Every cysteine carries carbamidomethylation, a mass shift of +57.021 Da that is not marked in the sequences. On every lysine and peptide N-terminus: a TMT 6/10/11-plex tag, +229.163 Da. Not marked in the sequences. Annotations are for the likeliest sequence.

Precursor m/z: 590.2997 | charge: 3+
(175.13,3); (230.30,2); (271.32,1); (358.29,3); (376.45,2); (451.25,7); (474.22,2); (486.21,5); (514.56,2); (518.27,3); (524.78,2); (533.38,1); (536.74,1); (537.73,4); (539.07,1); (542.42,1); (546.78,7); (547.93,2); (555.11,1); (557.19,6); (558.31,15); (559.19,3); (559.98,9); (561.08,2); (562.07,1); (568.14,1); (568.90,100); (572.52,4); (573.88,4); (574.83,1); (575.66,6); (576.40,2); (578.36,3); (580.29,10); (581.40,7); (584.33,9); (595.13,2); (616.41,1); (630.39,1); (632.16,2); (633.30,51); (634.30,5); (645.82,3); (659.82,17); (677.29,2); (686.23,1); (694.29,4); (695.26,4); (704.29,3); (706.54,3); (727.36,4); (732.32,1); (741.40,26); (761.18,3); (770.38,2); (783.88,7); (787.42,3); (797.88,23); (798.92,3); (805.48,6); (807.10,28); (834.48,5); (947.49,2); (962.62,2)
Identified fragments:
| m/z | ion |
|---|---|
| 175.13 | y1 |
| 358.29 | b1 |
| 451.25 | y3 |
| 518.27 | b2 |
| 537.73 | b7++ |
| 559.98 | y9-H2O++ |
| 568.90 | y9++ |
| 580.29 | y4 |
| 584.33 | precursor-H2O+++ |
| 633.30 | b3 |
| 634.30 | b3 13C |
| 659.82 | b9++ |
| 695.26 | y5 |
| 704.29 | b4 |
| 706.54 | y11++ |
| 741.40 | b10++ |
| 787.42 | b5-H2O |
| 797.88 | b11++ |
| 805.48 | b5 |
Proposed sequence: QCDATLRDEYIR
Probability: 0.99
Theoretical neutral mass: 1767.8777 Da; Error: -0.2 ppm; Matched intensity: 64%; Bond coverage: 10 of 11; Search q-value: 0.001; Species: Paratrimastix pyriformis; Observed mass: 1767.877 Da; Order not shown by the fragments: L6-R7

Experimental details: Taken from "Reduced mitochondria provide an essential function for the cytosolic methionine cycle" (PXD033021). The sample is from Paratrimastix pyriformis. Conditions of this sample: material: cells; tmt channels: differential centrifugation subcellular fractions (LOPIT). Protease used: trypsin. Fragmentation was carried out by CID, with Orbitrap Fusion as the instrument. Expect fragment mass errors of up to 0.5 m/z.